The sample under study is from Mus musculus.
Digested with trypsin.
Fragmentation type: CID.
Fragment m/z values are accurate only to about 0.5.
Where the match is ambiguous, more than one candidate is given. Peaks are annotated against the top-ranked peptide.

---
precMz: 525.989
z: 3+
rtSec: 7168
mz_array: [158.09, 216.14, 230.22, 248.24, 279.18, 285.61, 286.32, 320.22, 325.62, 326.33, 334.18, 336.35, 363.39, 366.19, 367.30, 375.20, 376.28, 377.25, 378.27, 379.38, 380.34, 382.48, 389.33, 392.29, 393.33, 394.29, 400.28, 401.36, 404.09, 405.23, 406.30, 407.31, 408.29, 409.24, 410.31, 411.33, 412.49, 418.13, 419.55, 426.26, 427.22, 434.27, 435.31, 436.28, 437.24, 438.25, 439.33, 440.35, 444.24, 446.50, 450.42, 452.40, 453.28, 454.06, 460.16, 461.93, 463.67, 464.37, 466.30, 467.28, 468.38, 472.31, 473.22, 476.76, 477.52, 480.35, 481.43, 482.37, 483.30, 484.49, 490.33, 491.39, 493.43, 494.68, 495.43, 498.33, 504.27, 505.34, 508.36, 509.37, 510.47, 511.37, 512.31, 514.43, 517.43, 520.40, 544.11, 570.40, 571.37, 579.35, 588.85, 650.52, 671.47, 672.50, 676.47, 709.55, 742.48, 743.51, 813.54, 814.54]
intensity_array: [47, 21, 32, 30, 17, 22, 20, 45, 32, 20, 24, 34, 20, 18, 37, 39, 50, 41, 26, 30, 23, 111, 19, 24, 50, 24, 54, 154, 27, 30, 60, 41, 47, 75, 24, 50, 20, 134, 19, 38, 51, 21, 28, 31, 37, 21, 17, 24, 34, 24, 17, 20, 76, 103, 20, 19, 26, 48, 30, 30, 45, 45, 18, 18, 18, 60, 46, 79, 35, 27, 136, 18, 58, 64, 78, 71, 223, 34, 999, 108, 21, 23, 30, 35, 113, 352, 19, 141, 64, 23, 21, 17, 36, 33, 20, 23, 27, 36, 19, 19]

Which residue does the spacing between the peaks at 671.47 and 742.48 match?
The two peaks differ by 71.01; this matches alanine (A), residue mass 71.04.

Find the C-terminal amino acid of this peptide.
Arginine, i.e. R.

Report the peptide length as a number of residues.
Residue count: 14.

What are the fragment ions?
mz,ion
570.40,y6
671.47,y7 +T
742.48,y8 +A
382.48,b5^2
418.13,b6^2 +A
504.27,b8^2 +AT
571.37,y6+i

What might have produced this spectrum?
[+229.1629]-GHLLLAATPGLAGR (confidence 98%)